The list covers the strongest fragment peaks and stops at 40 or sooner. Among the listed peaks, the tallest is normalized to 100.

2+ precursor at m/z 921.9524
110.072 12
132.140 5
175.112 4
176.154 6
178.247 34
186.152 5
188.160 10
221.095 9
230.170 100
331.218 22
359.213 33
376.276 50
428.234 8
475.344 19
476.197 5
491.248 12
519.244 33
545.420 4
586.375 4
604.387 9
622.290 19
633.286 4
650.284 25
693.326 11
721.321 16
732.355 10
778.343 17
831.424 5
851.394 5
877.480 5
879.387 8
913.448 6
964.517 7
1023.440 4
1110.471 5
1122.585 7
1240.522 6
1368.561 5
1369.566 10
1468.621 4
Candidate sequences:
- (+229.16)-EC(+57.02)MAGTSGSEEVK(+229.16)	0.99
Chemical formula: C69[13C]8H129N17[15N]2O28S2 | Species: Homo sapiens | Measured neutral mass: 1841.890 Da | Stretches of unproven order: none
Fragment annotation:
230.170,cleaved tag
331.218,a1
359.213,b1
376.276,y1
475.344,y2
491.248,a2
519.244,b2
586.375,y3-H2O
604.387,y3
622.290,a3
650.284,b3
693.326,a4
721.321,b4
778.343,b5
851.394,a6
877.480,y6
879.387,b6
913.448,p-NH3++
964.517,y7
1023.440,b8
1110.471,b9
1122.585,y9
1368.561,b11

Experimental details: Material from Homo sapiens was analysed. Conditions of this sample: material: secretome (cell culture supernatant). Protease used: trypsin. The mass spectrometer was Q Exactive.